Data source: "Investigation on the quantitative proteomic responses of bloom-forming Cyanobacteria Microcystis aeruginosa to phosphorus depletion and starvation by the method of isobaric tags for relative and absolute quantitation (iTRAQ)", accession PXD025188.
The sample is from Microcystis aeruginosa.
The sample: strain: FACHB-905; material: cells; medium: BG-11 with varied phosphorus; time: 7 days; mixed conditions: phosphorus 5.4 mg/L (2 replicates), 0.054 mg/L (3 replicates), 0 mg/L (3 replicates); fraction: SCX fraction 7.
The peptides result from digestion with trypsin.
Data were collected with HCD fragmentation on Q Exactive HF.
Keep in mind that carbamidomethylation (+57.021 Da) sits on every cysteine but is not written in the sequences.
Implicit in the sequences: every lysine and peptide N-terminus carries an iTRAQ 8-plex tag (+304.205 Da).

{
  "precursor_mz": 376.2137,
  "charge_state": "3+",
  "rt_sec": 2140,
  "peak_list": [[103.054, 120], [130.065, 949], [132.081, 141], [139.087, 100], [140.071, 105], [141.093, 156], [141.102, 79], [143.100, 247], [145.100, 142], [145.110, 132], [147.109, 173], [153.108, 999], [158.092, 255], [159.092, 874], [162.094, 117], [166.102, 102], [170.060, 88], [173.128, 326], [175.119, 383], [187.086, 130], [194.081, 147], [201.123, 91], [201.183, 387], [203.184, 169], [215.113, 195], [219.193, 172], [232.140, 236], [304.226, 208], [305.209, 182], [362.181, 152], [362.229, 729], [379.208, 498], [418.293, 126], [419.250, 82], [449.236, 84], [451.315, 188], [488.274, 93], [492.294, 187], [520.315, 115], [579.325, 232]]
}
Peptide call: GWSLFGR (high)
Elemental formula: C46[13C]7H79N14[15N]O12
Theoretical neutral mass: 1125.6238 Da
Precursor error: -4.0 ppm
Backbone bonds with an ion: 5 of 6
Taxon: Microcystis aeruginosa
Stretches of unproven order: G1-W2
Matched peaks: 159.092 is imm. W, 379.208 is y3, 175.119 is y1, 158.092 is y1-NH3, 232.140 is y2, 579.325 is y5, 215.113 is y2-NH3, 492.294 is y4, 362.181 is y3-NH3, 520.315 is a2